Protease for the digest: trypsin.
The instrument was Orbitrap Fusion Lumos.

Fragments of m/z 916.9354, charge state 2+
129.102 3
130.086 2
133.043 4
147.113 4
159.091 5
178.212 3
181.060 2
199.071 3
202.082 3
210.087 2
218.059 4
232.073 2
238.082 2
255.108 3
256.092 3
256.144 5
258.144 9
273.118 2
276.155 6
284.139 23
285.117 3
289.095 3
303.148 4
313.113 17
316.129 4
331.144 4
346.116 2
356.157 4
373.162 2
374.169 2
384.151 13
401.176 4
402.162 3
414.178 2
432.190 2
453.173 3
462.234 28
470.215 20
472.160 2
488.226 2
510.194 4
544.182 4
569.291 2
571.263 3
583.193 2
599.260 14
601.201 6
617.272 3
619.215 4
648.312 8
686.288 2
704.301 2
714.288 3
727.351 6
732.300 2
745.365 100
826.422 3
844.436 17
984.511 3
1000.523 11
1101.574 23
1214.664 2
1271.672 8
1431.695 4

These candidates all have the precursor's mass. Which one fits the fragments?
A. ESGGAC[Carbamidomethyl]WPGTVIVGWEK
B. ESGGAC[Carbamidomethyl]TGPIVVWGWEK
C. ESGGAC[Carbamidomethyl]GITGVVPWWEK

ESGGAC[Carbamidomethyl]GITGVVPWWEK, option C. Totals of matched b and y ions: 6 for A, 6 for B and 14 for C.

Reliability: near certain, 99%
Fragment matches: 129.102 (y1-H2O); 130.086 (y1-NH3); 133.043 (immonium C(cam)); 147.113 (y1); 159.091 (immonium W); 199.071 (b2-H2O); 202.082 (int(SGG)); 218.059 (int(C[Carbamidomethyl]G)); 232.073 (int(AC[Carbamidomethyl])); 256.092 (b3-H2O); 256.144 (int(PW-CO)); 258.144 (y2-H2O); 273.118 (int(SGGA)); 276.155 (y2); 284.139 (int(PW)); 289.095 (int(GAC[Carbamidomethyl])); 313.113 (b4-H2O); 316.129 (int(WE)); 331.144 (int(C[Carbamidomethyl]GI)); 346.116 (int(GGAC[Carbamidomethyl])); 373.162 (int(WW)); 374.169 (a5); 384.151 (b5-H2O); 402.162 (b5); 432.190 (int(C[Carbamidomethyl]GIT)); 462.234 (y3); 470.215 (int(PWW)); 544.182 (b6-H2O); 599.260 (int(PWWE)); 601.201 (b7-H2O); 619.215 (b7); 648.312 (y4); 704.301 (a8); 714.288 (b8-H2O); 727.351 (y5-H2O); 732.300 (b8); 745.365 (y5); 826.422 (y6-H2O); 844.436 (y6); 1000.523 (y8); 1101.574 (y9); 1214.664 (y10); 1271.672 (y11); 1431.695 (y12)